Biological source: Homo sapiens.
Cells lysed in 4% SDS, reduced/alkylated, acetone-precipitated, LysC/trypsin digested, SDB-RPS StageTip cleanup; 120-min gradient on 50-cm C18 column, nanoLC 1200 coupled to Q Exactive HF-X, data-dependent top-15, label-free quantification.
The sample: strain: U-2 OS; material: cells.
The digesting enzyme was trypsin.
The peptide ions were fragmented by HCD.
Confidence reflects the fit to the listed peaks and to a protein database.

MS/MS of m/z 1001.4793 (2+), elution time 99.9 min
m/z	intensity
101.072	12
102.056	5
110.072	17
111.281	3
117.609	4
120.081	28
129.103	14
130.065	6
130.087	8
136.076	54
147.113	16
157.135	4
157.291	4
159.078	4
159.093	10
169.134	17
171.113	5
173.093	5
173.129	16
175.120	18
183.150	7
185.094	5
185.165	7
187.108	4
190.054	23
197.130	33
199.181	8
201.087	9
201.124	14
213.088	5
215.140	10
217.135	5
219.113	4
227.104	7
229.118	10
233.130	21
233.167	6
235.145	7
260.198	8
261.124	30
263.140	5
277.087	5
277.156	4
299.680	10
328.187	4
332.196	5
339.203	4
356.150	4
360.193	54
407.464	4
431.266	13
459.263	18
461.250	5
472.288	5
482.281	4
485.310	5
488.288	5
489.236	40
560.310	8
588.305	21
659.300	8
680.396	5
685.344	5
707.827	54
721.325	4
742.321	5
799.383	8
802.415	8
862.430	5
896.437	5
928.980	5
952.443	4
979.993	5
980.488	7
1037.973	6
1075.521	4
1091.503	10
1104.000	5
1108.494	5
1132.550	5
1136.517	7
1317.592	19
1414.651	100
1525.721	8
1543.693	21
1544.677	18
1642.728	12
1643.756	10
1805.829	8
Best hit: VPYVEPPEYEFFWGSR
ID confidence: very high
PTMs: none | Mass error: +6.6 ppm | Protein's organism: Homo sapiens | Observed mass: 2000.944 Da | Residues whose order the peaks leave open: V1-P2, P7-E8, Y9-E10, F11-S15
Labelled peaks:
102.056	imm. E
120.081	imm. F
136.076	imm. Y
159.093	imm. W
169.134	a2
175.120	y1
197.130	b2
201.124	internal VE-CO
227.104	internal EP
229.118	internal VE
233.130	internal PY-CO
235.145	internal YV-CO
261.124	internal PY
263.140	internal YV
332.196	a3
360.193	b3
431.266	a4
459.263	b4
489.236	internal PYVE
560.310	a5
588.305	b5
659.300	y10^2
707.827	y11^2
799.383	y6
1091.503	y8
1317.592	y10
1414.651	y11
1543.693	y12
1805.829	y14